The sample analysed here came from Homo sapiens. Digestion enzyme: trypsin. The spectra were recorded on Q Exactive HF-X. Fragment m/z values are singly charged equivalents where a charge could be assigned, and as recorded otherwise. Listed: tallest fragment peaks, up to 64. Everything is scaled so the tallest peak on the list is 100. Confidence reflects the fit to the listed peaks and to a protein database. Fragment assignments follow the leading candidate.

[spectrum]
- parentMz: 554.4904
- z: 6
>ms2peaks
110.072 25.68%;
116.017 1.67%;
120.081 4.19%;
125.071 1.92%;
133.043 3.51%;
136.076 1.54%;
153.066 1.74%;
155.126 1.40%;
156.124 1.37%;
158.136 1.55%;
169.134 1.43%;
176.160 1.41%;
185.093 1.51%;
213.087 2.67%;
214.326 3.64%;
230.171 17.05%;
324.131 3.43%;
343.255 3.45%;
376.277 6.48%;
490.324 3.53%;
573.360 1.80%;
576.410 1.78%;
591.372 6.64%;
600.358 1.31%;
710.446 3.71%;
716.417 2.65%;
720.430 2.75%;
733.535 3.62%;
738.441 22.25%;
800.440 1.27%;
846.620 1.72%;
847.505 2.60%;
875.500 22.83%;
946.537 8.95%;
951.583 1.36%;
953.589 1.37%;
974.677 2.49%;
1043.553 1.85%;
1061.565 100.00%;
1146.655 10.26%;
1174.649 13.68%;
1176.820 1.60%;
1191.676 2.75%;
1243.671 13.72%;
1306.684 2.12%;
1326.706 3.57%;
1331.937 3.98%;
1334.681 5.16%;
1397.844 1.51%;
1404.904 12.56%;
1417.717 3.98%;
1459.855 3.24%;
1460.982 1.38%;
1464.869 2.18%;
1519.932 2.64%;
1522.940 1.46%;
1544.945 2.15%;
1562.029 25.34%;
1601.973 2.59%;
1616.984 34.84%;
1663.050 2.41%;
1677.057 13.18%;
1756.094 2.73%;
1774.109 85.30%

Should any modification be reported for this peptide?
Affirmative: a TMT 6/10/11-plex tag on the N-terminus, carbamidomethylation on C9, a TMT 6/10/11-plex tag on K16, a TMT 6/10/11-plex tag on K19 and a TMT 6/10/11-plex tag on K20.

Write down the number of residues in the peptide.
20 residues.

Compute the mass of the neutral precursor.
By the relation M = (m/z − 1.00728) × 6, M is 3320.899 Da.

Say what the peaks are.
ion	m/z
y1+	376.277
y2+	733.535
y3+	846.620
y4+	974.677
y5+	1331.937
y6+	1460.982
y7+	1562.029
y8+	1677.057
y9+	1774.109
b1+	343.255
b2+	490.324
b3+	591.372
b4+	738.441
b5+	875.500
b6+	946.537
b7+	1061.565
b8+	1174.649
b9+	1334.681
y9-H2O+	1756.094
b3-H2O+	573.360
b4-H2O+	720.430
b7-H2O+	1043.553
b10-H2O+	1417.717
a4+	710.446
a5+	847.505
a8+	1146.655
a9+	1306.684
internal PD-CO	185.093
internal PD	213.087
internal HAD	324.131
internal TEK[+229.1629]Q	716.417
internal PDTEK[+229.1629]	800.440
imm H	110.072
imm F	120.081
imm C(cam)	133.043
whole tag	230.171

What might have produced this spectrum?
[+229.1629]-LFTFHADIC[+57.0215]TLPDTEK[+229.1629]QIK[+229.1629]K[+229.1629], probability 0.99

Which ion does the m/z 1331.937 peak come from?
The identity of the m/z 1331.937 peak is y5+: the last 5 residues (KQIKK), charge 1+.

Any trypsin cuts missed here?
After K16 and K19; 2 in total.

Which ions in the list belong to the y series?
y1, y2, y3, y4, y5, y6, y7, y8 and y9.

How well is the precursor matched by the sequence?
Calculated m/z 554.4902 implies an error of +0.3 ppm.